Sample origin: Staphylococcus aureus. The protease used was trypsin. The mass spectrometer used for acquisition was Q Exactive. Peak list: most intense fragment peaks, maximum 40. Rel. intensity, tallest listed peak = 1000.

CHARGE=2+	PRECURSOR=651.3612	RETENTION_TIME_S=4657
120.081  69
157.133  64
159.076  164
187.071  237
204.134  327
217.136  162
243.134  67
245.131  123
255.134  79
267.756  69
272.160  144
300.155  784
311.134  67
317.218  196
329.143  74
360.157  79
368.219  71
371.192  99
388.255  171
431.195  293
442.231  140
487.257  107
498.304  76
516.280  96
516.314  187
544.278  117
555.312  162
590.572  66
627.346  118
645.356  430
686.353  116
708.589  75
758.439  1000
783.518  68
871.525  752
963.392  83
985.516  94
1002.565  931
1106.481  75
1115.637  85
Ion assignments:
  204.134 y2
  317.218 y3
  388.255 y4
  516.314 y5
  645.356 y6
  758.439 y7
  871.525 y8
  1002.565 y9
  1115.637 y10
  187.071 b2
  300.155 b3
  431.195 b4
  544.278 b5
  627.346 y6-H2O
  159.076 a2
  272.160 a3
  516.280 a5
  217.136 int IM-CO
  243.134 int LE
  245.131 int IM
  311.134 int EQA-H2O
  329.143 int EQA
  371.192 int LEQ
  442.231 int LEQA
  487.257 int MLLE
Plausible peptides:
1) DAIMLLEQAIGK	secure, 99%
Elemental formula: C57H100N14O18S
Backbone bonds with an ion: 9 of 11
Source protein: Nuclease SbcCD subunit D (sbcD, Q99UD1)
Position in protein: 58-69
Precursor neutral mass: 1300.708 Da